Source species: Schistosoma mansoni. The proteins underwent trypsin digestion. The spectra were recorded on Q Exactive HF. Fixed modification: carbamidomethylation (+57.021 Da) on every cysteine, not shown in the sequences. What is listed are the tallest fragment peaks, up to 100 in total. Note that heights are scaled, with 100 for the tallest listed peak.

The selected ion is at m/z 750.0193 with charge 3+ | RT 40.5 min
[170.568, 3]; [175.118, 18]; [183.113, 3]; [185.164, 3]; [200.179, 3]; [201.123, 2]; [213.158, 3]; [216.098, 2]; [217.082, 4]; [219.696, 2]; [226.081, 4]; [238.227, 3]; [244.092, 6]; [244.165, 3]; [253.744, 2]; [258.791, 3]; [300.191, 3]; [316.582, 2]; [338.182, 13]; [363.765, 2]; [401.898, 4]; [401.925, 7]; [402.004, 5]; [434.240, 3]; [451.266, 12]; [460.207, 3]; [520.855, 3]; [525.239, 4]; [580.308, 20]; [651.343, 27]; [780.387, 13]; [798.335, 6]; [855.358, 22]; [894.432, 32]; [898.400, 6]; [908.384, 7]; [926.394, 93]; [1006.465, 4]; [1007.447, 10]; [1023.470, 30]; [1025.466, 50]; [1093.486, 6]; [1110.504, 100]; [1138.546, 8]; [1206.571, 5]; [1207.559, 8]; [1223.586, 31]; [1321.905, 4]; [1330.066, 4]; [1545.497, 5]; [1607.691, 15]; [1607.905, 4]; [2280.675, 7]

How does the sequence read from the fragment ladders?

The precursor, m/z 750.0193 with charge state 3+, has neutral mass 2247.036 Da.

The y ions, taken from the C-terminus, build up from water plus a proton (19.018):
y1 175.118: +156.100 = R
y2 338.182: +163.064 = Y
y3 451.266: +113.084 = L/I
y4 580.308: +129.042 = E
y5 651.343: +71.035 = A
y6 780.387: +129.044 = E
y7 894.432: +114.045 = N
y8 1023.470: +129.038 = E
y9 1110.504: +87.034 = S
y10 1223.586: +113.082 = L/I
Intact peptide (MH+) less the final y ion: 1024.46 = unidentified residues

From a start of one proton (1.007), the b ions read from the N-terminal end:
b? 525.239: +524.232 = unidentified residues
b? 798.335: +273.096 = a gap, perhaps C(+57.02) + L/I, or S + W
b? 855.358: +57.023 = G
b? 926.394: +71.036 = A
b? 1025.466: +99.072 = V
b? 1138.546: +113.080 = L/I

Combined: [524.232][273.096]GAVLSENEAELYR. These steps give only the mass of each gap. L stands for leucine or isoleucine, which have the same mass.

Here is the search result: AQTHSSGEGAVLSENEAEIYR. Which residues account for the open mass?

524.232 = AQTHS (calculated 524.234)
273.096 = SGE (calculated 273.096)
Whole peptide: calculated 2247.040 Da, measured 2247.036.

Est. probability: 0.99
Explained peaks: y1 175.118, LS-H2O internal 183.113, VL-CO internal 185.164, LS internal 201.123, VL internal 213.158, EN-CO internal 216.098, SE internal 217.082, EN-H2O internal 226.081, EN internal 244.092, VLS internal 300.191, y2 338.182, y3-NH3 434.240, y3 451.266, b5 525.239, y4 580.308, y5 651.343, y6 780.387, b8 798.335, b9 855.358, y7 894.432, a10 898.400, b10-H2O 908.384, b10 926.394, b11-H2O 1007.447, y8 1023.470, b11 1025.466, y9-NH3 1093.486, y9 1110.504, b12 1138.546, y10-NH3 1206.571, b13-H2O 1207.559, y10 1223.586